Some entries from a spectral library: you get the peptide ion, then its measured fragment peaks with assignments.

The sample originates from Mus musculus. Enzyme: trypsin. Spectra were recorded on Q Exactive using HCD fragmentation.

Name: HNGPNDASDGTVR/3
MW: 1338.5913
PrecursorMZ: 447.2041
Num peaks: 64
102.055 11
110.071 41 immonium H
112.087 4 immonium R-NH3
115.086 4
129.065 6
129.102 100
130.086 23
147.112 26
159.076 5
167.081 6
173.128 6
175.118 13 y1
181.084 7
186.123 17
195.075 12
213.086 9
231.097 13
241.080 11
245.124 4
246.180 6
252.108 15 b2
262.150 14
291.119 5 b3-H2O
302.888 5
309.129 12 b3
318.130 5 b6^2
318.791 6
335.181 5
336.802 5
338.801 10
347.228 10
363.176 7
368.765 4
373.756 5
381.765 4
382.259 5
382.762 5
391.262 6
395.726 6
404.734 23
414.243 5 y4-H2O
424.204 6
428.797 6
429.766 5
432.255 31 y4
438.201 8
440.900 5
462.245 10
520.224 5 b5
529.253 9
547.282 17 y5
562.256 11
563.292 4
616.303 4 y6-H2O
618.226 5 b6-NH3
634.313 26 y6
635.251 22 b6
644.349 4
662.362 5
677.261 5
705.348 4 y7
711.414 5
738.337 6
808.464 24
Confidence in the match: secure, 99%

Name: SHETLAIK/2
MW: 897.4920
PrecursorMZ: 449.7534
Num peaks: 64
70.065 56
72.081 51
84.045 12 immonium E-H2O
84.081 60 immonium K-NH3
86.097 100 immonium L/I
86.099 8
88.039 6
102.055 11 immonium E
104.107 9
110.071 28 immonium H
112.087 13
129.102 49 y1-H2O
130.086 38 y1-NH3
136.075 17
147.112 61 y1
166.061 7
175.118 14
195.087 8
197.102 9 a2
203.103 6
208.071 10
225.098 44 b2
225.109 6
248.159 25
260.196 9 y2
267.108 6
274.186 7
302.882 26
318.792 10
326.170 8
336.806 12
354.139 7 b3
354.769 8
367.750 8
369.799 6
378.224 16
381.729 14
383.744 56
385.760 6
387.765 7
394.736 10
395.744 23
403.228 8
403.761 9
406.236 12 y7^2
412.232 11
412.748 8
415.219 6 ETLA internal
416.706 8
416.738 10
421.723 24
423.740 22
426.728 6
439.734 60
444.735 11
455.186 6 b4
457.744 14
560.487 6
568.269 8 b5
621.298 7 b6-H2O
639.308 16 b6
658.385 7
674.405 7 y6
688.127 8
Confidence in the match: secure, 99%

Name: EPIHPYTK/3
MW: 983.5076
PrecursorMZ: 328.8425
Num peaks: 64
69.070 4
70.066 100 immonium P
72.081 10
74.060 7 y1^2
84.045 52 immonium E-H2O
84.081 76 immonium K-NH3
85.065 6
86.097 71 immonium L/I
88.040 4
98.984 5
102.055 16 a1
110.071 82 immonium H
119.081 3
129.102 37 y1-H2O
130.086 19 y1-NH3
136.075 10 immonium Y
147.112 25 y1
160.607 6
166.060 24
174.605 4
175.118 11
181.096 43
183.148 15 PI-CO internal
205.504 26
209.091 23 b2-H2O
209.624 4
211.143 3 PI internal
223.155 9 IH-CO internal
230.149 7 y2-H2O
233.128 11 PY-CO internal
234.122 12
235.117 9 HP internal
248.159 23 y2
251.149 23 IH internal
254.641 30 y4^2
261.122 9 PY internal
265.117 4 YT internal
277.836 4
279.145 5
285.829 8 y7^3
289.838 4
290.665 4
300.154 4
300.850 6
301.046 5
302.880 4
303.213 11
314.166 3 y5-H2O^2
323.170 34 y5^2
348.201 5 PIH internal
362.169 11 PYT internal
379.712 4 y6^2
380.170 6
411.224 19 y3
418.240 7
428.246 4
431.239 3
446.261 3
490.266 4 y4-H2O
499.229 4 HPYT internal
508.275 45 y4
545.328 7
627.323 4 y5-H2O
645.334 3 y5
Confidence in the match: secure, 99%

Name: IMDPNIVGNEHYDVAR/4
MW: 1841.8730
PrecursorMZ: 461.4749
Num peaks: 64
127.050 9
129.102 14
136.075 15 immonium Y
147.112 6
155.045 10
158.092 10 y1-NH3
167.081 11
169.133 20
172.071 18 GN internal
175.118 43 y1
184.108 13 PN-CO internal
185.092 6 DP-CO internal
185.165 7
200.139 7
211.144 6
212.102 68 PN internal
213.087 9 DP internal
217.136 22 a2
221.103 8
223.107 12
229.129 11 y2-NH3
243.170 12
245.132 9 b2
246.156 15 y2
249.098 12 EH-H2O internal
267.108 11 EH internal
280.165 22
284.086 6
297.192 6
299.135 7
304.161 5
320.162 13
325.186 24 PNI internal
327.129 23 DPN internal
345.224 57 y3
360.158 28 b3
372.123 6
380.690 38 y6^2
393.151 10
393.248 9
395.192 8
410.178 11
436.205 12 y7-H2O^2
438.173 12 GNEH internal
440.213 7 DPNI internal
445.210 6 y7^2
457.211 8 b4
502.233 7 y8^2
507.719 7
521.738 5 y9-H2O^2
522.231 11 y9-NH3^2
526.234 6
530.743 72 y9^2
571.253 34 b5
580.278 27 y10^2
623.314 100 y5
633.299 6
651.345 14
684.338 16 b6
716.262 8
760.372 47 y6
815.330 8
889.415 15 y7
1060.479 14 y9
Confidence in the match: secure, 99%